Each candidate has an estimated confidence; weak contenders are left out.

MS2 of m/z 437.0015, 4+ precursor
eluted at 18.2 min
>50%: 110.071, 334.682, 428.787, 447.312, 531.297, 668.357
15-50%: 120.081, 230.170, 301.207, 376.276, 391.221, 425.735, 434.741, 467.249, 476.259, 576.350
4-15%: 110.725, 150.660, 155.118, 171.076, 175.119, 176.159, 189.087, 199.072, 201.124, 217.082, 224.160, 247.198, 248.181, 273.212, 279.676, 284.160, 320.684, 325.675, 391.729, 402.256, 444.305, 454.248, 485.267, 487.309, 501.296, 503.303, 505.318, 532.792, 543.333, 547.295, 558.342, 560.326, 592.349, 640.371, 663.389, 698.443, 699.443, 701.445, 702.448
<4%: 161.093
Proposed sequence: (+229.16)-ATEHLSTLSEK(+229.16)A
Confidence in the match: very high, 99%
Molecular formula: C70[13C]8H131N17[15N]2O25
Monoisotopic mass: 1743.9773 Da
Bond coverage: 10 of 11
Specificity: one end was not made by the enzyme
Identified fragments: 110.071 imm(H), 161.093 int(ST-28), 171.076 int(ST-18), 189.087 int(ST), 199.072 int(SE-18), 201.124 int(LS), 217.082 int(SE), 224.160 y2(2+), 230.170 tag ion, 273.212 a1, 279.676 y3-18(2+), 301.207 b1, 325.675 b4-18(2+), 334.682 b4(2+), 391.221 b5(2+), 402.256 b2, 425.735 b6-18(2+), 434.741 b6(2+), 447.312 y2, 476.259 b7-18(2+), 485.267 b7(2+), 487.309 int(EK(+229.16)), 503.303 a3, 531.297 b3, 558.342 y3-18, 576.350 y3, 663.389 y4, 668.357 b4

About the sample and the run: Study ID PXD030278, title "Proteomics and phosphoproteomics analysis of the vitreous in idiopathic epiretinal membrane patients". The sample originates from Homo sapiens. The sample: material: vitreous humor. Proteins were proteolysed with trypsin. The peptide ions were fragmented by HCD; the mass spectrometer was Orbitrap Exploris 480.